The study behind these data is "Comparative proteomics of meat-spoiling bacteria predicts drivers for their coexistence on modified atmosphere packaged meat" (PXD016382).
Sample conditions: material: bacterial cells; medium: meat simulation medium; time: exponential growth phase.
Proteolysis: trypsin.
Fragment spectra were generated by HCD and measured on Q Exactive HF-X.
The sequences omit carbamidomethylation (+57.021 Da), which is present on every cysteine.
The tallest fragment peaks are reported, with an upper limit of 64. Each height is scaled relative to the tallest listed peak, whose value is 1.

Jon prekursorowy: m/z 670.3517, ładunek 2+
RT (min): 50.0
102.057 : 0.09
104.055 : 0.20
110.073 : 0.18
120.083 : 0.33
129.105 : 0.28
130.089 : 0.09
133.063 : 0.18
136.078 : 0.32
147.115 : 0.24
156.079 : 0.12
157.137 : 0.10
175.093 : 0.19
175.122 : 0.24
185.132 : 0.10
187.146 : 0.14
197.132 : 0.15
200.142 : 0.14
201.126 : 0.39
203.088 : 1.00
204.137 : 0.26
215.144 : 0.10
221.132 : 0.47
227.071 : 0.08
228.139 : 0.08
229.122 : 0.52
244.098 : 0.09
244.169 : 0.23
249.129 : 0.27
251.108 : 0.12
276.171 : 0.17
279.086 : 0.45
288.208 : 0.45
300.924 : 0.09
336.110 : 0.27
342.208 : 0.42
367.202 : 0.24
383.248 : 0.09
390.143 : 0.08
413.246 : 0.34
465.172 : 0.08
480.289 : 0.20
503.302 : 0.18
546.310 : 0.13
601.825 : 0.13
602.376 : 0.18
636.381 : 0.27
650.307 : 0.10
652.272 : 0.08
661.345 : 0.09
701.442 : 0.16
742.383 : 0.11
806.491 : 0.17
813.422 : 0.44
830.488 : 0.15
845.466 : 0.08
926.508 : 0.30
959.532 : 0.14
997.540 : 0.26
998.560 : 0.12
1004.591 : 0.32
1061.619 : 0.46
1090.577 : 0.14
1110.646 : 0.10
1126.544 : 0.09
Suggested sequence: MM[+15.9949]GPTGIGVLYGK
Conf.: weak, 55%
Lower-ranked matches: M[+15.9949]MGPTGIGVLYGK - weak, 40%
These differ only in where the modification sits.
Labelled peaks, taking the likeliest candidate:
1061.62,y11
279.09,b2
136.08,imm Y
1004.59,y10
129.11,y1-H2O
636.38,y6
336.11,b3
204.14,y2
147.12,y1
367.20,y3
104.06,imm M
480.29,y4
806.49,y8
130.09,y1-NH3
661.35,p-H2O^2
228.14,int GIG
Further peaks fit a co-eluting peptide: TFMEEVVVQTR/2 at m/z 669.85, with y1 175.12, b2 249.13, y2 276.17, y4 503.30, y6 701.44, y7 830.49, y8 959.53, y9 1090.58